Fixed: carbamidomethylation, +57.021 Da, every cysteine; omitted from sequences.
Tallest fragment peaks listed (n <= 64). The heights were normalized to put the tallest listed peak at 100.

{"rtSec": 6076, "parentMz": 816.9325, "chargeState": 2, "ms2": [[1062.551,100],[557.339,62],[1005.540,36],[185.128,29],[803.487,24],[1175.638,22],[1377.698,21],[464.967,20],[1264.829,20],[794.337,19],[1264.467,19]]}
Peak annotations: 1062.551 -> y10 | 557.339 -> y5 | 1005.540 -> y9 | 185.128 -> b2 | 803.487 -> y7 | 1175.638 -> y11 | 1377.698 -> y13
Top candidate: ALADSLGSDFVPTIAR (confidence 90%)
PTMs: none; Molecular formula: C72H117N19O24; Precursor error: -0.9 ppm; Backbone bonds with an ion: 7 of 15; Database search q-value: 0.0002; Protein match: Importin N-terminal domain-containing protein (RvY_07898-1, A0A1D1V3X0); Taxon: Ramazzottius varieornatus; Neutral mass: 1631.850 Da; Residues the ladder does not order: A1-L2, D4-S5, S8-D9, F10-V11, P12-R16

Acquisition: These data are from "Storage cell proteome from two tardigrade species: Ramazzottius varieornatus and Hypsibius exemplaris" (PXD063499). The study covers Ramazzottius varieornatus and Hypsibius exemplaris. Experimental condition: material: storage cells; treatment: starved 48 h. enzyme=trypsin. Spectra from Orbitrap Exploris 480, fragmentation method HCD.